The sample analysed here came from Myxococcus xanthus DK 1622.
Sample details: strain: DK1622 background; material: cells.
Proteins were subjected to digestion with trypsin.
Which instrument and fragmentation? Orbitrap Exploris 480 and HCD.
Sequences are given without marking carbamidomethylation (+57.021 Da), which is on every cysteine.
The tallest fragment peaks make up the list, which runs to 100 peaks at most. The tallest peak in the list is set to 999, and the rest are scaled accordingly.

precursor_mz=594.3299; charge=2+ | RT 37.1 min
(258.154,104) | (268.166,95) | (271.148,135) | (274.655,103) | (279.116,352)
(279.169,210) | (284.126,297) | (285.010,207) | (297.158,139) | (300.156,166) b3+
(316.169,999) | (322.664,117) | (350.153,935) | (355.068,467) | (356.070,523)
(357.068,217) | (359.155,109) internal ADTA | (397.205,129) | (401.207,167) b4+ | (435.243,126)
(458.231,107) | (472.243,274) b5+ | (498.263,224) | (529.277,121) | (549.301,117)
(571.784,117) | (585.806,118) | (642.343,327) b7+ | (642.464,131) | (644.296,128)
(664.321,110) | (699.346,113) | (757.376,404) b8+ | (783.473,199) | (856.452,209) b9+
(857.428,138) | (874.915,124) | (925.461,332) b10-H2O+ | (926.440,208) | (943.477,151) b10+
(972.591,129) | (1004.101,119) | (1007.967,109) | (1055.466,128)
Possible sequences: {"LADTAGLDVSLL": "99%"}
PTMs: none
Chemical formula: C52H90N12O19
Calculated mass: 1186.6445 Da
Precursor error: +0.6 ppm
Intensity explained: 22%
Cleavages seen: 7 of 11
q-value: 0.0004
Taxon: Myxococcus xanthus
Stretches of unproven order: L1-D3, G6-L7